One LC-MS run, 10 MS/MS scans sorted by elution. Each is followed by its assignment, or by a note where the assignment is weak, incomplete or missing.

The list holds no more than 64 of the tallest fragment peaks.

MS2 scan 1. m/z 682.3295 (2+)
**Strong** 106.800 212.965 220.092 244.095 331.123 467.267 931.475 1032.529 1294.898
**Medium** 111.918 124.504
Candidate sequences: no peptide assigned

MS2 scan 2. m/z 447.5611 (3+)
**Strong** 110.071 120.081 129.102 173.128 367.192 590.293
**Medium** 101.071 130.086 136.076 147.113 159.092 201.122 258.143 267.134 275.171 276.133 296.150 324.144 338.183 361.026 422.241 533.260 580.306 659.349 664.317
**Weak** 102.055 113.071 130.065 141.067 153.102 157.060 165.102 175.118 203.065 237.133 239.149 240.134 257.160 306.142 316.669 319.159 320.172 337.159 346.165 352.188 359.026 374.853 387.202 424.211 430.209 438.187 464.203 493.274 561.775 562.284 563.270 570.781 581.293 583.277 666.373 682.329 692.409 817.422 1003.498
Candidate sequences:
  TVHWGTPS[Dehydrated]AFQK, 45%
  TVHWGT[Dehydrated]PSAFQK, 20%
Labelled peaks, assuming the first: 101.071 [immonium Q] | 110.071 [immonium H] | 113.071 [int S[Dehydrated]A-CO] | 120.081 [immonium F] | 129.102 [y1-H2O] | 130.086 [y1-NH3] | 141.067 [int S[Dehydrated]A] | 147.113 [y1] | 159.092 [immonium W] | 173.128 [a2] | 201.122 [b2] | 237.133 [int VH] | 257.160 [y2-H2O] | 258.143 [y2-NH3] | 275.171 [y2] | 276.133 [int FQ] | 296.150 [int HW-CO] | 320.172 [b3-H2O] | 324.144 [int HW] | 338.183 [b3] | 422.241 [y3] | 493.274 [y4] | 561.775 [y10-H2O 2+] | 563.270 [b5-H2O] | 570.781 [y10 2+] | 659.349 [y6] | 664.317 [b6-H2O] | 682.329 [b6] | 817.422 [y8] | 1003.498 [y9]

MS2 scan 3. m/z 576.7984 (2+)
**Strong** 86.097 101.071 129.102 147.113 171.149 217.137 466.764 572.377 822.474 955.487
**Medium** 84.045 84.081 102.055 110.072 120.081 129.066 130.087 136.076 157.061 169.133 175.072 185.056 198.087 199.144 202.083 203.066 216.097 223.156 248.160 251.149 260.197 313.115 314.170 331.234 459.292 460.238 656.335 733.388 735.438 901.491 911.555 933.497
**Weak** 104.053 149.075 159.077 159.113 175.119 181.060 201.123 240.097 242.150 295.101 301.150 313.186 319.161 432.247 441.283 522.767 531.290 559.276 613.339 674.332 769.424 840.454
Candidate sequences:
  N[Deamidated]SQSYIQAIK, 95%
  NSQ[Deamidated]SYIQAIK, 5%
Labelled peaks, assuming the first: 84.045 [immonium Q-NH3] | 84.081 [immonium K-NH3] | 86.097 [immonium L/I] | 101.071 [immonium Q] | 129.102 [y1-H2O] | 130.087 [y1-NH3] | 136.076 [immonium Y] | 147.113 [y1] | 175.072 [a2] | 185.056 [b2-H2O] | 198.087 [int SQ-H2O] | 203.066 [b2] | 216.097 [int SQ] | 242.150 [int IQ] | 260.197 [y2] | 313.115 [b3-H2O] | 313.186 [int IQA] | 331.234 [y3] | 441.283 [y4-H2O] | 459.292 [y4] | 466.764 [y8-H2O 2+] | 572.377 [y5] | 735.438 [y6] | 822.474 [y7] | 933.497 [y8-NH3]

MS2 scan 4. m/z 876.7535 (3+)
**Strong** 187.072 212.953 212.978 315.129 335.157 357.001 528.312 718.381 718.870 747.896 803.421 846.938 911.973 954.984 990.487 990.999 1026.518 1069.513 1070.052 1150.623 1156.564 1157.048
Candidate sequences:
  DAQC[Propionamide]SAASELSGPSTPLHTSSPVQGK at M+2, 90%
Labelled peaks: 187.072 [b2] | 315.129 [b3] | 528.312 [y5] | 718.381 [y14 2+] | 803.421 [y8] | 846.938 [y17 2+] | 954.984 [y19 2+] | 990.487 [y20 2+] | 1150.623 [y11] | 1156.564 [y23 2+]

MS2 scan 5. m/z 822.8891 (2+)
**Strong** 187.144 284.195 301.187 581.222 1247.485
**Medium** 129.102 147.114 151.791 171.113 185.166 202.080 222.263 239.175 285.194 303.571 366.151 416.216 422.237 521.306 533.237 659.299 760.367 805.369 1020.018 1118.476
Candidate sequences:
  GLLLEDSEQGGEDPGK at M+1, 99%
Labelled peaks: 129.102 [y1-H2O] | 147.114 [y1] | 171.113 [b2] | 284.195 [b3] | 301.187 [y3] | 416.216 [y4] | 659.299 [y7] | 1118.476 [y11] | 1247.485 [y12]

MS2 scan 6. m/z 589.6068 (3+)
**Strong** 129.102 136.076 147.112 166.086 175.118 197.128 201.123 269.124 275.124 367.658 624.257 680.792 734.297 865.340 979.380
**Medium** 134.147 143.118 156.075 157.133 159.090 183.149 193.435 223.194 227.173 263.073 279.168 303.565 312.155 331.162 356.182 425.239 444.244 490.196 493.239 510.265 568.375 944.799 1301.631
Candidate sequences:
  HHVMNDMNPGNLQLF, 99%
Labelled peaks: 166.086 [y1] | 269.124 [int NPG] | 275.124 [b2] | 279.168 [y2] | 356.182 [b3-H2O] | 367.658 [b6 2+] | 490.196 [b8 2+] | 510.265 [int PGNLQ] | 624.257 [b11 2+] | 680.792 [b12 2+] | 734.297 [b6] | 865.340 [b7] | 979.380 [b8]

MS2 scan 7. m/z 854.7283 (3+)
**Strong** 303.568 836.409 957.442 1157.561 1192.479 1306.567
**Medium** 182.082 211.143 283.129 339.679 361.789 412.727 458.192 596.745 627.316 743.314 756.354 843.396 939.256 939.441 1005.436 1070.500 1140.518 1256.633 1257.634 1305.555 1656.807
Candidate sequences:
  YMN[Deamidated]GHSDVVMGLVSLNSESLHDR at M+1, 90%
Labelled peaks: 596.745 [b11 2+] | 627.316 [y5] | 756.354 [y6] | 843.396 [y7] | 939.441 [y8-H2O] | 957.442 [y8] | 1140.518 [y10-NH3] | 1157.561 [y10] | 1192.479 [b11] | 1256.633 [y11] | 1257.634 [y11 isotope] | 1305.555 [b12] | 1306.567 [b12 isotope] | 1656.807 [y15]

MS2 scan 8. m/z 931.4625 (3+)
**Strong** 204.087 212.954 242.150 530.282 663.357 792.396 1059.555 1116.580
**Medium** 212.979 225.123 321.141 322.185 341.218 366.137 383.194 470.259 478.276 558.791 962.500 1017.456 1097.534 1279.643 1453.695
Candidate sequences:
  LQVEPAVDTSGIQC[Propionamide]YGPGIEGQGVFR at M+1, 98%
Labelled peaks: 225.123 [b2-NH3] | 242.150 [b2] | 322.185 [y2] | 341.218 [b3] | 383.194 [int PAVD] | 470.259 [b4] | 478.276 [y4] | 530.282 [y10 2+] | 558.791 [y11 2+] | 663.357 [y6] | 792.396 [y7] | 962.500 [y9] | 1059.555 [y10] | 1097.534 [b11] | 1116.580 [y11] | 1279.643 [y12] | 1453.695 [y13]

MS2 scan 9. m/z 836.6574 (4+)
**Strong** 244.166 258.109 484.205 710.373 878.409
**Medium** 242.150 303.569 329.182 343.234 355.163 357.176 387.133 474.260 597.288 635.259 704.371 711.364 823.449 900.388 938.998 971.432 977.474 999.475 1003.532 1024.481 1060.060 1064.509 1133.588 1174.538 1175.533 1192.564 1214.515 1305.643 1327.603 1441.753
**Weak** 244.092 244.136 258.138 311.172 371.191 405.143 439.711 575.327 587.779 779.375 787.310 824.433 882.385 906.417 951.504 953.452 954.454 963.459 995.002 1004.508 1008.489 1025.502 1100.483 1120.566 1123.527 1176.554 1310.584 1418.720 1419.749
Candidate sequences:
  GEAVDEGEIAENLPEQEILIQSVC[Propionamide]ETMVPK at M+2, 80%
  GEAVDEGEIAENLPEQ[Deamidated]EILIQSVC[Propionamide]ETMVPK at M+1, 20%
Labelled peaks, assuming the first: 242.150 [int IQ] | 244.092 [int EN] | 244.166 [y2] | 258.109 [b3] | 329.182 [a4] | 343.234 [y3] | 355.163 [int PEQ] | 357.176 [b4] | 371.191 [int QEI] | 387.133 [int C[Propionamide]ET-H2O] | 405.143 [int C[Propionamide]ET] | 439.711 [y7 2+] | 484.205 [int PEQE] | 575.327 [y5] | 587.779 [y10-H2O 2+] | 597.288 [int PEQEI] | 704.371 [y6] | 710.373 [int PEQEIL] | 787.310 [b8] | 878.409 [y7] | 882.385 [b9-H2O] | 900.388 [b9] | 971.432 [b10] | 977.474 [y8] | 1064.509 [y9] | 1100.483 [b11] | 1174.538 [y10-H2O] | 1175.533 [y10-NH3] | 1192.564 [y10] | 1214.515 [b12] | 1305.643 [y11] | 1310.584 [b13-NH3] | 1327.603 [b13] | 1418.720 [y12]

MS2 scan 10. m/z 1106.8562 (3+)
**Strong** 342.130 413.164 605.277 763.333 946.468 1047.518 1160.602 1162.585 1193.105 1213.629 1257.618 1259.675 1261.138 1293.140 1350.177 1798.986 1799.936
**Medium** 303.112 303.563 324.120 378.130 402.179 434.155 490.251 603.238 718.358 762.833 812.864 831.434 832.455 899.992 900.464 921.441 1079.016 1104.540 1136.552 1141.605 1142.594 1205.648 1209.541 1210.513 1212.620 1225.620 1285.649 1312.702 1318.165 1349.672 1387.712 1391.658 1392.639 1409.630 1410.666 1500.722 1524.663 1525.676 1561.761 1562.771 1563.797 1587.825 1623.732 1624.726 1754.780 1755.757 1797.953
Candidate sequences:
  ISNDC[Propionamide]PEHLESIDVMC[Propionamide]QVLTDLIDDEVK at M+3, 98%
Labelled peaks: 402.179 [int C[Propionamide]QV] | 413.164 [b4-NH3] | 434.155 [int MC[Propionamide]Q] | 490.251 [y4] | 605.277 [y5] | 718.358 [y6] | 762.833 [b13 2+] | 763.333 [b13 2+ isotope] | 831.434 [y7] | 946.468 [y8] | 1047.518 [y9] | 1142.594 [y10-H2O] | 1160.602 [y10] | 1259.675 [y11] | 1387.712 [y12] | 1409.630 [b12] | 1524.663 [b13] | 1525.676 [b13 isotope] | 1561.761 [y13] | 1562.771 [y13 isotope] | 1623.732 [b14] | 1624.726 [b14 isotope] | 1754.780 [b15]

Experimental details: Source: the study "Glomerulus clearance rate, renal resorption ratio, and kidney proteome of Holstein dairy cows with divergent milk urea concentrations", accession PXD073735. The sample was prepared from Bos taurus. Recorded for this sample: strain: German Holstein; material: kidney cortex and medulla; medium: total mixed ration, 15% crude protein. The proteins underwent trypsin digestion. Instrument used: Q Exactive HF.